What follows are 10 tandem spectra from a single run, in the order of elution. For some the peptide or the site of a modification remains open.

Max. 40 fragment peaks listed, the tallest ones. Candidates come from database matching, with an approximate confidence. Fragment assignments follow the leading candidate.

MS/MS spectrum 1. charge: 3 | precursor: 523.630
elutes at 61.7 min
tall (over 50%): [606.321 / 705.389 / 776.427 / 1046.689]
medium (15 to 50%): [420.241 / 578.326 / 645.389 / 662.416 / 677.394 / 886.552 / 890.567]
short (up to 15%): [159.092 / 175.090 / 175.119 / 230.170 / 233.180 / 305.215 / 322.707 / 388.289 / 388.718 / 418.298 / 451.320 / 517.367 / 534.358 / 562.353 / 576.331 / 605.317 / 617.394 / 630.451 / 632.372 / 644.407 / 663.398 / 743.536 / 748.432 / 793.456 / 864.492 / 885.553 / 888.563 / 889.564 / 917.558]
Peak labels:
- y_1, 451.320
- y_2, 534.358
- y_3, 662.416
- y_4, 793.456
- y_5, 864.492
- b_1, 420.241
- b_2, 606.321
- b_3, 705.389
- b_4, 776.427
- y_3-H2O, 644.407
- y_3-NH3, 645.389
- y_3-H2O^2, 322.707
- y_4-NH3^2, 388.718
- a_2, 578.326
- a_3, 677.394
- a_4, 748.432
- Imm-W, 159.092
- tag ion, 305.215
Likeliest peptide: [TMTpro]-DWVAMQT[Dehydrated]K[TMTpro]
Confidence: very likely
Lower-ranked matches: none close

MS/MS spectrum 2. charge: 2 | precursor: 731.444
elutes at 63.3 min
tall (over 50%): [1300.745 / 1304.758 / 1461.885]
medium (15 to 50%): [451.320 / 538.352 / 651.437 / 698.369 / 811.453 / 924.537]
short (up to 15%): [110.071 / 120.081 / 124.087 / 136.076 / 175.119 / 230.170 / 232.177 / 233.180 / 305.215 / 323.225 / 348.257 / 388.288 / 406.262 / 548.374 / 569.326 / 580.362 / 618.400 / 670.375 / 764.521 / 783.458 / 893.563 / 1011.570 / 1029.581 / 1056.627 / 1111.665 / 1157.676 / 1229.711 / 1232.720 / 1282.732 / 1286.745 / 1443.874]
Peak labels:
- y_1, 451.320
- y_2, 538.352
- y_3, 651.437
- y_4, 764.521
- y_5, 893.563
- b_2, 569.326
- b_3, 698.369
- b_4, 811.453
- b_5, 924.537
- b_6, 1011.570
- a_3, 670.375
- a_4, 783.458
- precursor, 1461.885
- tag ion, 305.215
Likeliest peptide: [TMTpro]-IEEILSK[TMTpro], carrying a sodium ion in place of a proton (+21.982 Da) at an undetermined site
Confidence: very likely
Lower-ranked matches: none close

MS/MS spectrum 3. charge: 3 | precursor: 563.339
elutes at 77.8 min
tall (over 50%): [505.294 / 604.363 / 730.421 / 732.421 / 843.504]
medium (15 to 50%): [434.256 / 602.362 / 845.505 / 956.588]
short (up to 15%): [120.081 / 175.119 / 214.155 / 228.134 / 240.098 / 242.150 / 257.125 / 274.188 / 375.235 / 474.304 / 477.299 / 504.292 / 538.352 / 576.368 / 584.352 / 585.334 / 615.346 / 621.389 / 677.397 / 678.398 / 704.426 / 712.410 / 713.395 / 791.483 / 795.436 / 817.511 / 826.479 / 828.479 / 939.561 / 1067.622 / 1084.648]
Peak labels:
- y_1, 175.119
- y_2, 274.188
- y_3, 375.235
- y_4, 474.304
- y_5, 602.362
- y_6, 730.421
- y_7, 843.504
- y_8, 956.588
- y_9, 1084.648
- b_1, 434.256
- b_2, 505.294
- b_3, 604.363
- b_4, 732.421
- b_5, 845.505
- y_5-H2O, 584.352
- y_5-NH3, 585.334
- y_6-H2O, 712.410
- y_6-NH3, 713.395
- y_7-NH3, 826.479
- y_8-NH3, 939.561
- y_9-NH3, 1067.622
- b_5-NH3, 828.479
- a_2, 477.299
- a_3, 576.368
- a_4, 704.426
- a_5, 817.511
- QI-CO internal, 214.155
- VQ internal, 228.134
- QI internal, 242.150
- QQ internal, 257.125
Likeliest peptide: [TMTpro]-Q[Deamidated]AVQILQQVTVR
Confidence: near certain
Lower-ranked matches: none close

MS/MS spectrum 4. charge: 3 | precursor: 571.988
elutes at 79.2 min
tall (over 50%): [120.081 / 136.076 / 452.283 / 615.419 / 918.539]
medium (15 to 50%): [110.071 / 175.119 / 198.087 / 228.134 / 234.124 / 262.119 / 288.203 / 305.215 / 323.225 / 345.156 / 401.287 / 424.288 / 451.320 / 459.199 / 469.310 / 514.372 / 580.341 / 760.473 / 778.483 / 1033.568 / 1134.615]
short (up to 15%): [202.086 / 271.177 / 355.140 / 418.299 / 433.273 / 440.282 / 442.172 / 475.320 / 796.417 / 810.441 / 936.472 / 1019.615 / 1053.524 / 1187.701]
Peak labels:
- y_1, 175.119
- y_2, 288.203
- y_3, 401.287
- y_4, 514.372
- y_5, 615.419
- y_6, 778.483
- y_8, 918.539
- y_9, 1033.568
- y_10, 1134.615
- b_1, 452.283
- b_2, 580.341
- b_4, 796.417
- b_6, 936.472
- y_2-NH3, 271.177
- y_6-H2O, 760.473
- a_1, 424.288
- Imm-F, 120.081
- Imm-Y, 136.076
- tag ion, 305.215
Likeliest peptide: [TMTpro]-FQTDGT[Dehydrated]YTLIIR
Confidence: very likely
Lower-ranked matches: none close

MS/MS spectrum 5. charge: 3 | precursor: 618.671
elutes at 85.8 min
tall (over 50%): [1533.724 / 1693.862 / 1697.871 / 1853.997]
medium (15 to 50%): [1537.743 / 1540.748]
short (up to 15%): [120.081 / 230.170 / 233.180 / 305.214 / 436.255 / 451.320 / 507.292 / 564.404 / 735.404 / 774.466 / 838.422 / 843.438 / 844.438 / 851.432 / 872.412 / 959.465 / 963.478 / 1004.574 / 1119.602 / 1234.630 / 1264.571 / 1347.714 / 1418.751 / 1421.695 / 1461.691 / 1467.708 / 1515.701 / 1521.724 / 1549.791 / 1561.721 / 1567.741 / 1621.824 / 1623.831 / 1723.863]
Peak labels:
- y_1, 451.320
- y_2, 564.404
- y_7, 1119.602
- y_8, 1234.630
- y_9, 1347.714
- y_10, 1418.751
- b_1, 436.255
- b_2, 507.292
- b_4, 735.404
- b_5, 872.412
- precursor, 1853.997
- tag ion, 305.214
Likeliest peptide: [TMTpro]-MALDDMVSTLK[TMTpro] with a sodium ion in place of a proton (+21.982 Da) (unlocalised)
Confidence: toss-up
Lower-ranked matches: none close

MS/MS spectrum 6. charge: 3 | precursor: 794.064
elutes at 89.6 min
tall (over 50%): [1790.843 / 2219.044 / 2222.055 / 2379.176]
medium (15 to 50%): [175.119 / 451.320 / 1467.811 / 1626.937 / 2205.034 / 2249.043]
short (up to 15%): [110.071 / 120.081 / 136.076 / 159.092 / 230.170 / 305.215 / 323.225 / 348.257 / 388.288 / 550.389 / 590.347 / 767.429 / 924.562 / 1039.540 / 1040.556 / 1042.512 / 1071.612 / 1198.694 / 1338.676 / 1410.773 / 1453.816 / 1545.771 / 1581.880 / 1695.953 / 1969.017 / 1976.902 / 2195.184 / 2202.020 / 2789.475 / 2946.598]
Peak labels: nothing assigned
Likeliest peptide: unidentified

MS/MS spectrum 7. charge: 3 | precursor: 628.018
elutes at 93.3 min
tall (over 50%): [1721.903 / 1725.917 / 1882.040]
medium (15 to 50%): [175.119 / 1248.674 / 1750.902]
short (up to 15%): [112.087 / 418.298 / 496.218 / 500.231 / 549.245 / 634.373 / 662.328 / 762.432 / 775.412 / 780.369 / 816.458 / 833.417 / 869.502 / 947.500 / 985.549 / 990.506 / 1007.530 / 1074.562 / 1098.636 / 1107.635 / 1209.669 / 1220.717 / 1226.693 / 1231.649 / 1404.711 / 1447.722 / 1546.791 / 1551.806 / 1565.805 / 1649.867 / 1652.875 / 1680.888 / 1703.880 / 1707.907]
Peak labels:
- y_1, 175.119
- y_4, 549.245
- y_5, 662.328
- y_6, 775.412
- y_8, 985.549
- y_9, 1098.636
- y_10, 1226.693
- b_1, 418.298
- b_7, 1107.635
- b_8, 1220.717
- y_10-NH3, 1209.669
- y_12-NH3, 1447.722
- precursor, 1882.040
- Imm-R-NH3, 112.087
Likeliest peptide: [TMTpro]-LTDQLPLIIVC[Carbamidomethyl]DR and a sodium ion in place of a proton (+21.982 Da), position not fixed by the fragments
Confidence: very likely
Lower-ranked matches: none close

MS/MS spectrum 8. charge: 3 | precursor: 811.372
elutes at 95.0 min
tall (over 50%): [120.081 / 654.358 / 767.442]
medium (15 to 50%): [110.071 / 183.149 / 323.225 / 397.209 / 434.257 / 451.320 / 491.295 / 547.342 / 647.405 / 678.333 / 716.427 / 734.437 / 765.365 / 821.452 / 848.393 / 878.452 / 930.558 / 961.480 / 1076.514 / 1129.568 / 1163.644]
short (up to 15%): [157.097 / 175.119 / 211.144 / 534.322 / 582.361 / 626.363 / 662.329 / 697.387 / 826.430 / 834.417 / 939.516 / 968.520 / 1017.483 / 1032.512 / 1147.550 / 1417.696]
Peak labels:
- y_1, 175.119
- y_6, 662.329
- y_8, 848.393
- y_9, 961.480
- y_10, 1032.512
- y_11, 1129.568
- b_1, 434.257
- b_2, 547.342
- b_5, 834.417
- Imm-F, 120.081
Likeliest peptide: [TMTpro]-ELGDDC[Trioxidation]NFGPALGEVGEAMR
Confidence: long shot
Lower-ranked matches: none close

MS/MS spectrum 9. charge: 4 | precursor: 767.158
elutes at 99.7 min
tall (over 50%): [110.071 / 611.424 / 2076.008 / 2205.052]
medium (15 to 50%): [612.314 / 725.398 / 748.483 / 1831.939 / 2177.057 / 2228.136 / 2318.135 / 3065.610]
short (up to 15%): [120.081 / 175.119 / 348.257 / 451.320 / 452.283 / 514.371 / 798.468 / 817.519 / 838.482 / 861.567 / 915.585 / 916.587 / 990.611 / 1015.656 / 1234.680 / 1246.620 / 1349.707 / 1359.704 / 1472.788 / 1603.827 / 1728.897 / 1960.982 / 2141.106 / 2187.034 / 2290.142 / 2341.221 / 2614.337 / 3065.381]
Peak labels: nothing assigned
Likeliest peptide: not identified

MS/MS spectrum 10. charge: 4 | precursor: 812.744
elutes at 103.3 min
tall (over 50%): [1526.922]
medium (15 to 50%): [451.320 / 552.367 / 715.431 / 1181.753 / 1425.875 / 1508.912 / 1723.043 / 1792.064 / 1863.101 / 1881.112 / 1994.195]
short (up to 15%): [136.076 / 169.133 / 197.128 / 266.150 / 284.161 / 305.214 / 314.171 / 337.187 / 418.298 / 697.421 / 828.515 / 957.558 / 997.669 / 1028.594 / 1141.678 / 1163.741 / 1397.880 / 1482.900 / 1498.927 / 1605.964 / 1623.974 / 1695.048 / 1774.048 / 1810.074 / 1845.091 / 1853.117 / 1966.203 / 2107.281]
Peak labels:
- y_1, 451.320
- y_2, 552.367
- y_3, 715.431
- y_4, 828.515
- y_5, 957.558
- y_6, 1028.594
- y_7, 1141.678
- b_1, 418.298
- b_3, 997.669
- b_5, 1181.753
- b_7, 1425.875
- b_8, 1526.922
- b_9, 1623.974
- b_10, 1723.043
- b_11, 1810.074
- b_12, 1881.112
- b_13, 1994.195
- b_14, 2107.281
- y_3-H2O, 697.421
- b_5-H2O, 1163.741
- b_8-H2O, 1508.912
- b_9-H2O, 1605.964
- b_11-H2O, 1792.064
- b_12-H2O, 1863.101
- a_7, 1397.880
- a_8, 1498.927
- a_10, 1695.048
- a_12, 1853.117
- a_13, 1966.203
- PV-CO internal, 169.133
- PV internal, 197.128
- PVS-H2O internal, 266.150
- PVS internal, 284.161
- LAE internal, 314.171
- Imm-Y, 136.076
- tag ion, 305.214
Likeliest peptide: [TMTpro]-IFK[TMTpro]PSPFTPVSALLLAEIYTK[TMTpro]
Confidence: near certain
Lower-ranked matches: none close

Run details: The origin of the sample is Rattus norvegicus. Recorded for this sample: material: hippocampus; time: aged (70 weeks old at start); tmt mix: ethanol gavage and water gavage rats; fraction: 9. The enzyme used for digestion was trypsin. Measurements were performed with Q Exactive HF as the instrument.